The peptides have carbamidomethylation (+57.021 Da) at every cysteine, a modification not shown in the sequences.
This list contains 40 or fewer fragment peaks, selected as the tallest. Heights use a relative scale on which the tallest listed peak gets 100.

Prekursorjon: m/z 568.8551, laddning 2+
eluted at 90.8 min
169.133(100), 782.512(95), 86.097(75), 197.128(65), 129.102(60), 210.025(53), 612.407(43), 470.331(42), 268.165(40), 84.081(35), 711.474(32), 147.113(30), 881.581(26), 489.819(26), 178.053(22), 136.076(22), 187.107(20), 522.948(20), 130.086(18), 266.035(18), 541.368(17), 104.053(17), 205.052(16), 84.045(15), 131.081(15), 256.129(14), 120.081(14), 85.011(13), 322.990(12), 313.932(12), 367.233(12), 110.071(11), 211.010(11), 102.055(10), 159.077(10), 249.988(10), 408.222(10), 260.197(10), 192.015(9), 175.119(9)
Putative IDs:
1. SAPVAVAAPLIK	99%
Molecular formula: C53H93N13O14 | Error: -0.7 ppm | Explained intensity: 71% | Bonds covered: 9 of 11 | Protein's organism: Drosophila melanogaster | Observed mass: 1135.696 Da | Residues the ladder does not order: S1-A2, P9-L10
Peak assignments: 84.08 imm(K-NH3), 86.10 imm(L/I), 129.10 y1-H2O, 130.09 y1-NH3, 131.08 a2, 147.11 y1, 159.08 b2, 169.13 internal PV-CO, 197.13 internal PV, 256.13 b3, 260.20 y2, 268.17 internal APV, 367.23 internal PVAV, 408.22 b5-H2O, 470.33 y4, 489.82 y10^2, 541.37 y5, 612.41 y6, 711.47 y7, 782.51 y8, 881.58 y9

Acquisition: The sample analysed here came from Drosophila melanogaster. Digestion was done with trypsin. MS used: Q Exactive.